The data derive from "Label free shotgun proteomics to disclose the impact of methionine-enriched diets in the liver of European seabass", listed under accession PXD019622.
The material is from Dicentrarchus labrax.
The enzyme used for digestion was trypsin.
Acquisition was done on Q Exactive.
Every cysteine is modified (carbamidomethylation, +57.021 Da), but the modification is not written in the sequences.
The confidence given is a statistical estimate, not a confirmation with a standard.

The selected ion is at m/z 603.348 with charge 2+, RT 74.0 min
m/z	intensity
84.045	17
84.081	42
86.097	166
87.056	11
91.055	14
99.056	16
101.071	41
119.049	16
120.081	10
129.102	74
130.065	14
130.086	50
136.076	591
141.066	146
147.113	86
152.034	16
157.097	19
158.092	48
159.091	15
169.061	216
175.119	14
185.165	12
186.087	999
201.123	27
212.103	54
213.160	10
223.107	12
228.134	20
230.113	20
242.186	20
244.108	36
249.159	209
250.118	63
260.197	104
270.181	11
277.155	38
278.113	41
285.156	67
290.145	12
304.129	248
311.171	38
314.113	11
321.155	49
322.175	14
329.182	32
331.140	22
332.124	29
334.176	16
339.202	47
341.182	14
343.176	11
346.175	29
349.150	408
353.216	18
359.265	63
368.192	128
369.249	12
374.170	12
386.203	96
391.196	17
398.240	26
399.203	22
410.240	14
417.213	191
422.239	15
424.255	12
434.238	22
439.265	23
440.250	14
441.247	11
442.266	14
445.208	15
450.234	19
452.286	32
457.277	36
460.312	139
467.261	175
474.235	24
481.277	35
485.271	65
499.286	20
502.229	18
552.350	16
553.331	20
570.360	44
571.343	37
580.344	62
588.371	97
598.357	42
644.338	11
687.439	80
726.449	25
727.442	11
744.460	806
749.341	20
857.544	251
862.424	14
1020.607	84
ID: ANYIGVQTVLK
Estimated probability: 99%
Modified residues: none; Elemental formula: C55H92N14O16; Matched intensity: 75%; Bond coverage: 9 of 10; Protein match: Glycine cleavage system P protein (gldc, A0A8C4I757); Position in protein: 248-258; Species: Dicentrarchus labrax; Observed mass: 1204.681 Da
Peak annotations:
* 147.113 = y1
* 260.197 = y2
* 359.265 = y3
* 460.312 = y4
* 588.371 = y5
* 687.439 = y6
* 744.460 = y7
* 857.544 = y8
* 1020.607 = y9
* 186.087 = b2
* 349.150 = b3
* 129.102 = y1-H2O
* 130.086 = y1-NH3
* 242.186 = y2-H2O
* 570.360 = y5-H2O
* 571.343 = y5-NH3
* 726.449 = y7-H2O
* 169.061 = b2-NH3
* 331.140 = b3-H2O
* 332.124 = b3-NH3
* 445.208 = b4-NH3
* 502.229 = b5-NH3
* 158.092 = a2
* 321.155 = a3
* 157.097 = GV internal
* 185.165 = VL-CO internal
* 201.123 = TV internal
* 212.103 = QT-H2O internal
* 213.160 = VL internal
* 228.134 = VQ internal
* 230.113 = QT internal
* 249.159 = YI-CO internal
* 250.118 = NY-CO internal
* 270.181 = IGV internal
* 277.155 = YI internal
* 278.113 = NY internal
* 285.156 = GVQ internal
* 311.171 = VQT-H2O internal
* 329.182 = VQT internal
* 334.176 = YIG internal
* 386.203 = GVQT internal
* 391.196 = NYI internal
* 398.240 = IGVQ internal
* 442.266 = QTVL internal
* 84.045 = imm Q-NH3
* 84.081 = imm K-NH3
* 86.097 = imm L/I
* 87.056 = imm N
* 101.071 = imm Q
* 136.076 = imm Y